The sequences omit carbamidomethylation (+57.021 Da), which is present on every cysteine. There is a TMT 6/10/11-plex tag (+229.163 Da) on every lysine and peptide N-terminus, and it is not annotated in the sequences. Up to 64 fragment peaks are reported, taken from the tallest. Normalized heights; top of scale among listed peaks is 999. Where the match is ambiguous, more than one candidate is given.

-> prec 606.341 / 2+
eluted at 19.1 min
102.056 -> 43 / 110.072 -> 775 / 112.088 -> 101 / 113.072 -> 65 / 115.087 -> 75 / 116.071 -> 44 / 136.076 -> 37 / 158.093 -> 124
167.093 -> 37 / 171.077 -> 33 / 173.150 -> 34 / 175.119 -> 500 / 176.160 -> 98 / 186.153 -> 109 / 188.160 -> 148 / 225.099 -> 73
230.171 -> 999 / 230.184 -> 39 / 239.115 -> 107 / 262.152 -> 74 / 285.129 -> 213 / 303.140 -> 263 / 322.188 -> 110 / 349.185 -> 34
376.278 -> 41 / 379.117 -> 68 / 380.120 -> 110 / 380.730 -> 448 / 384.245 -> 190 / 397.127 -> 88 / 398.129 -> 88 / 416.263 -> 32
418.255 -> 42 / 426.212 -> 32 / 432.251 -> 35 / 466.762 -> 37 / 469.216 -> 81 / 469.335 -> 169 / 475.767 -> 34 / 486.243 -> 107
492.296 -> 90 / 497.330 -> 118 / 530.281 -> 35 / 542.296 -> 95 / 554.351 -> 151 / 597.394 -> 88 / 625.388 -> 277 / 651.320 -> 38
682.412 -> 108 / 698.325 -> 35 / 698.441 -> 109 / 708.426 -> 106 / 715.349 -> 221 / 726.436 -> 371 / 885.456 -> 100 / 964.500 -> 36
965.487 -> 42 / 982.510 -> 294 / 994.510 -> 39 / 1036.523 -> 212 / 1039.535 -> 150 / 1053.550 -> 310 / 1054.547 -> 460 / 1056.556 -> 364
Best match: PGIGATHSSR
Estimated confidence: high
Not ruled out: none
Bonds covered: 9 of 9 | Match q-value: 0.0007 | Source protein: Small ribosomal subunit protein uS19 (Rps15, P62843) | Position in protein: 131-140 | Observed mass: 1210.667 Da
Identified fragments: 110.072 -> imm(H), 112.088 -> imm(R-NH3), 158.093 -> y1-NH3, 175.119 -> y1, 230.171 -> cleaved tag, 262.152 -> y2, 349.185 -> y3, 384.245 -> b2, 432.251 -> b7 2+, 466.762 -> b8-H2O 2+, 469.216 -> y4-NH3, 469.335 -> a3, 475.767 -> b8 2+, 486.243 -> y4, 497.330 -> b3, 554.351 -> b4, 597.394 -> a5, 625.388 -> b5, 698.325 -> y7-NH3, 698.441 -> a6, 708.426 -> b6-H2O, 715.349 -> y7, 726.436 -> b6, 885.456 -> y9

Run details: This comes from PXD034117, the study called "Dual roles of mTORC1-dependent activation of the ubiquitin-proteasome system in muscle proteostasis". Biological source: Mus musculus. Sample conditions: material: skeletal muscle. Digested with trypsin. Instrument = Q Exactive HF.